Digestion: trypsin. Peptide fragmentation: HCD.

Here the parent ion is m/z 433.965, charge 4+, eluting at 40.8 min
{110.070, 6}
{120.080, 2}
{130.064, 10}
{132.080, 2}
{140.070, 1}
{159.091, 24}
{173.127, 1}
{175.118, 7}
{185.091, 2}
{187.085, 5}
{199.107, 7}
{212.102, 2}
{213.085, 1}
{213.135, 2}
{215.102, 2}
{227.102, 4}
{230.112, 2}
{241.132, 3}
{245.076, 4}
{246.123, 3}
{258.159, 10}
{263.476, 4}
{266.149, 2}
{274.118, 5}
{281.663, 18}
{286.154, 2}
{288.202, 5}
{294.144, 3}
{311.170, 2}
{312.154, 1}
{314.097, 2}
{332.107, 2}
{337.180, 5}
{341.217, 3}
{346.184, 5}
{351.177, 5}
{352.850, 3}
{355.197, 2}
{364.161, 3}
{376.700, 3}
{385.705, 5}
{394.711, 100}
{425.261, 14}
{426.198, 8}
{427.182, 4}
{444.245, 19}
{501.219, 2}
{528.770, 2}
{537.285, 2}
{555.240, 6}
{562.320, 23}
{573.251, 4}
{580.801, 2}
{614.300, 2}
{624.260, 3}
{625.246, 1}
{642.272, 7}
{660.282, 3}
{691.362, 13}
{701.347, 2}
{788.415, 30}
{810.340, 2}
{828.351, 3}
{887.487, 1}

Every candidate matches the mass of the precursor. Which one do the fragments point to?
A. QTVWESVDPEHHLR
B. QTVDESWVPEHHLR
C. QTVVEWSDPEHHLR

Choice B, QTVDESWVPEHHLR. b and y ions matched: 12 for A, 18 for B and 12 for C.

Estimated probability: 99%
Peaks accounted for: 394.711 = y(6)^2 | 788.415 = y(6) | 159.091 = Imm-W | 562.320 = y(4) | 444.245 = y(7)^2 | 281.663 = y(4)^2 | 425.261 = y(3) | 691.362 = y(5) | 258.159 = internal WV-CO | 426.198 = b(4)-H2O | 199.107 = internal PE-CO | 642.272 = b(6)-H2O | 175.118 = y(1) | 110.070 = Imm-H | 555.240 = b(5)-H2O | 288.202 = y(2) | 274.118 = internal SW | 346.184 = y(5)^2 | 385.705 = y(6)-H2O^2 | 337.180 = y(5)-H2O^2 | 573.251 = b(5) | 263.476 = y(6)^3 | 227.102 = internal PE | 427.182 = b(4)-NH3 | 245.076 = internal DE | 828.351 = b(7)-H2O | 660.282 = b(6) | 246.123 = internal SW-CO | 364.161 = internal PEH | 213.135 = y(3)^2 | 212.102 = b(2)-H2O | 215.102 = internal VD | 311.170 = b(3)-H2O | 332.107 = internal DES | 528.770 = y(8)-NH3^2 | 314.097 = internal DES-H2O | 614.300 = internal PEHHL | 537.285 = y(8)^2 | 230.112 = b(2) | 580.801 = y(9)^2 | 501.219 = internal PEHH | 286.154 = internal WV | 887.487 = y(7) | 312.154 = b(3)-NH3 | 213.085 = b(2)-NH3